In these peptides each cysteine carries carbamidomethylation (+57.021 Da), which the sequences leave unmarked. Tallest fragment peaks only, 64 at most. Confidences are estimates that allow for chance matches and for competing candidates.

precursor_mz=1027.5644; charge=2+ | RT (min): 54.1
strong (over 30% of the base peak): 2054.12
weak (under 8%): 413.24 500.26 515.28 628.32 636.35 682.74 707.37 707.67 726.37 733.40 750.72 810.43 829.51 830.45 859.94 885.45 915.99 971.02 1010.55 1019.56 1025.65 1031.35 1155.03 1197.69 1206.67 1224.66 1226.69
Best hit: LPTTNTLSSLPVPPSLFNR
Match probability: 0.45
Lower-ranked matches: LPTTNTISSLPVPPSLFNR 0.45
Observed mass: 2053.114 Da
Assignments (best match): 413.24: b4, 628.32: b6, 636.35: y5, 733.40: y6, 810.43: b8-H2O, 830.45: y7, 971.02: y18++, 1010.55: b10-H2O, 1206.67: b12-H2O, 1224.66: b12, 1226.69: y11, 2054.12: precursor

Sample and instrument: Sampled organism(s): Caulobacter vibrioides NA1000. Protease for the digest: trypsin. MS/MS acquired on timsTOF Pro.